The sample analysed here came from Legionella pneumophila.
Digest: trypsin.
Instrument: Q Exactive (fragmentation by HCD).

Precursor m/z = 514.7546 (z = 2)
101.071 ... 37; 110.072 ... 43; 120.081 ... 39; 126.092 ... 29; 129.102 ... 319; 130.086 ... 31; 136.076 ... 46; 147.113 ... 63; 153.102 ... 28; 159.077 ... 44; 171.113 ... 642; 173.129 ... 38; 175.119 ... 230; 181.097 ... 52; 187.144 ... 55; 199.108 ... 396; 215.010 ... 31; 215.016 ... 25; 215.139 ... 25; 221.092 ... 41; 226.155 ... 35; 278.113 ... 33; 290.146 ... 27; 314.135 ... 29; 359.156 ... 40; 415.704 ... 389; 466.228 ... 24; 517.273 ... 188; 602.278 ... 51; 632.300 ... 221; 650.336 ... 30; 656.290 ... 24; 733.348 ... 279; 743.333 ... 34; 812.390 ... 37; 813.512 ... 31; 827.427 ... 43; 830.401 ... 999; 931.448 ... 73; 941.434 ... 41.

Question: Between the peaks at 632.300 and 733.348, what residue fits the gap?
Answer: Observed 101.048, residue mass 101.048, matched to threonine (T).

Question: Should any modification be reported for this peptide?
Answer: The answer is no.

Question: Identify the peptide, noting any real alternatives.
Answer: PTPTNDIDR
Chance of being right: 95%
Not ruled out: none found

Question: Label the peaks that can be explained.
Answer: 175.119 [y1 +R] | 290.146 [y2 +D] | 632.300 [y5 +NDI] | 733.348 [y6 +T] | 830.401 [y7 +P] | 415.704 [y7++] | 931.448 [y8 +T] | 466.228 [y8++] | 199.108 [b2 +PT] | 812.390 [y7-H2O] | 181.097 [b2-H2O] | 171.113 [a2] | 656.290 [PTNDID internal]

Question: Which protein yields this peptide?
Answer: Transporter (JBK99_00620, A0AAN5T8V4), residues 401 to 409; it is shared, with other genes numbering 2.